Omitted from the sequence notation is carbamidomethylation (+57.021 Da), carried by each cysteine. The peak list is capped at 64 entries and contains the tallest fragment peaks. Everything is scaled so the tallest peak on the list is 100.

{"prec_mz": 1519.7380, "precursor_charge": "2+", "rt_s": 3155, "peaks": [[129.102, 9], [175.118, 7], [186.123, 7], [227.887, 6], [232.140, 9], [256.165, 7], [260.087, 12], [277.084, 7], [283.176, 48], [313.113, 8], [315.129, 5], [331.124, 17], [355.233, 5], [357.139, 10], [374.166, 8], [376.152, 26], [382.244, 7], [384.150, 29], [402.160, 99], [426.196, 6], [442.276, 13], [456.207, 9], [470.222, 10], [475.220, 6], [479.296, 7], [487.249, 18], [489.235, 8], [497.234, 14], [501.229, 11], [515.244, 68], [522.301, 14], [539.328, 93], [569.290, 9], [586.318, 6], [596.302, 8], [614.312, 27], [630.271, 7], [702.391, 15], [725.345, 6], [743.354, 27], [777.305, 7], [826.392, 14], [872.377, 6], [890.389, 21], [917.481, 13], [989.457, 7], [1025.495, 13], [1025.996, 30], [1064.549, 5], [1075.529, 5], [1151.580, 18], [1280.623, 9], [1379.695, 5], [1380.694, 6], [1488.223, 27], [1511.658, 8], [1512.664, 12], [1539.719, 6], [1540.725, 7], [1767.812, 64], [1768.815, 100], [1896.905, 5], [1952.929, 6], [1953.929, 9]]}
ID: SGDAAIVEM[Oxidation]VPGKPMCVESFSQYPPLGR [firm]
Mods: oxidation on M9; Formula: C132H208N34O42S3; Calculated mass: 3037.4348 Da; Explained intensity: 87%; Species: Homo sapiens; Measured neutral mass: 3037.461 Da
Peak assignments: [(175.118, "y1"), (186.123, "int GK"), (232.140, "y2"), (256.165, "int AAI"), (260.087, "b3"), (277.084, "int EM[Oxidation]"), (283.176, "int PGK"), (313.113, "b4-H2O"), (315.129, "int GDAA"), (331.124, "b4"), (355.233, "int AAIV"), (374.166, "a5"), (376.152, "int VEM[Oxidation]"), (382.244, "int VPGK"), (384.150, "b5-H2O"), (402.160, "b5"), (442.276, "y4"), (475.220, "int VEM[Oxidation]V"), (487.249, "a6"), (489.235, "int IVEM[Oxidation]"), (497.234, "b6-H2O"), (515.244, "b6"), (522.301, "y5-NH3"), (539.328, "y5"), (586.318, "a7"), (596.302, "b7-H2O"), (614.312, "b7"), (702.391, "y6"), (725.345, "b8-H2O"), (743.354, "b8"), (826.392, "b9-CH4SO"), (872.377, "b9-H2O"), (890.389, "b9"), (917.481, "y8"), (989.457, "b10"), (1025.495, "y18 2+"), (1025.996, "y18 2+ 13C"), (1064.549, "y9"), (1151.580, "y10"), (1280.623, "y11"), (1379.695, "y12"), (1380.694, "y12 13C"), (1539.719, "y13"), (1540.725, "y13 13C"), (1767.812, "y15"), (1768.815, "y15 13C"), (1952.929, "y17"), (1953.929, "y17 13C")]

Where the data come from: The sample analysed here came from Homo sapiens. Proteins were cut into peptides with trypsin. Fragmentation = HCD.